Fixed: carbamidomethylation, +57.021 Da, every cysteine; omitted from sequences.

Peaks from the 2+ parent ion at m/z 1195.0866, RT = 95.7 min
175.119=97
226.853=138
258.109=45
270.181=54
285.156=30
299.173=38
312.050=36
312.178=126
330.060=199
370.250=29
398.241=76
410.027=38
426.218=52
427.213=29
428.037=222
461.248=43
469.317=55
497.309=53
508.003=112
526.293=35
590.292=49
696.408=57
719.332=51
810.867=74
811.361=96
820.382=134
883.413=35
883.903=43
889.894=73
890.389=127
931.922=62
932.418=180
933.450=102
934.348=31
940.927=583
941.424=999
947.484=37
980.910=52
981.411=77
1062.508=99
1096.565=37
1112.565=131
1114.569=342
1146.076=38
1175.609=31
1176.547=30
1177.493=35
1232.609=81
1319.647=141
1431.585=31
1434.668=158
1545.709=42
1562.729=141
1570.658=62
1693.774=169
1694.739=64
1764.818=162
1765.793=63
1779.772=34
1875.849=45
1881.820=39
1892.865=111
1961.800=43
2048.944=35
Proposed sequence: GIVAGVQAMQDSGLEITEENATR
Estimated probability: 99%
Other candidates: none in contention
Modified residues: none; Calculated monoisotopic mass: 2388.1591 Da; Error: -0.2 ppm; Intensity explained: 29%; Bonds covered: 16 of 22; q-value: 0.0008; Precursor neutral mass: 2388.159 Da; Peptide ends: one end was not made by the enzyme
Interpreted peaks:
175.119=97 <y1>
226.853=138 <?>
258.109=45 <?>
270.181=54 <b3>
285.156=30 <int(GVQ)>
299.173=38 <int(VQA)>
312.050=36 <?>
312.178=126 <?>
330.060=199 <?>
370.250=29 <?>
398.241=76 <b5>
410.027=38 <?>
426.218=52 <?>
427.213=29 <?>
428.037=222 <?>
461.248=43 <y4>
469.317=55 <a6>
497.309=53 <b6>
508.003=112 <?>
526.293=35 <?>
590.292=49 <y5>
696.408=57 <b8>
719.332=51 <y6>
810.867=74 <?>
811.361=96 <?>
820.382=134 <y7>
883.413=35 <?>
883.903=43 <?>
889.894=73 <?>
890.389=127 <?>
931.922=62 <?>
932.418=180 <?>
933.450=102 <?>
934.348=31 <?>
940.927=583 <?>
941.424=999 <?>
947.484=37 <?>
980.910=52 <?>
981.411=77 <?>
1062.508=99 <y9>
1096.565=37 <?>
1112.565=131 <?>
1114.569=342 <?>
1146.076=38 <?>
1175.609=31 <?>
1176.547=30 <?>
1177.493=35 <?>
1232.609=81 <y11>
1319.647=141 <y12>
1431.585=31 <?>
1434.668=158 <y13>
1545.709=42 <y14-NH3>
1562.729=141 <y14>
1570.658=62 <?>
1693.774=169 <y15>
1694.739=64 <?>
1764.818=162 <y16>
1765.793=63 <?>
1779.772=34 <?>
1875.849=45 <y17-NH3>
1881.820=39 <?>
1892.865=111 <y17>
1961.800=43 <?>
2048.944=35 <y19>

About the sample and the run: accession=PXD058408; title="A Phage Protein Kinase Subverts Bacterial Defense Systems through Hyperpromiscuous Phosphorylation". Organism: Escherichia coli. Experimental condition: material: cells. Digestion of the proteins employed trypsin. Ion dissociation was performed by HCD.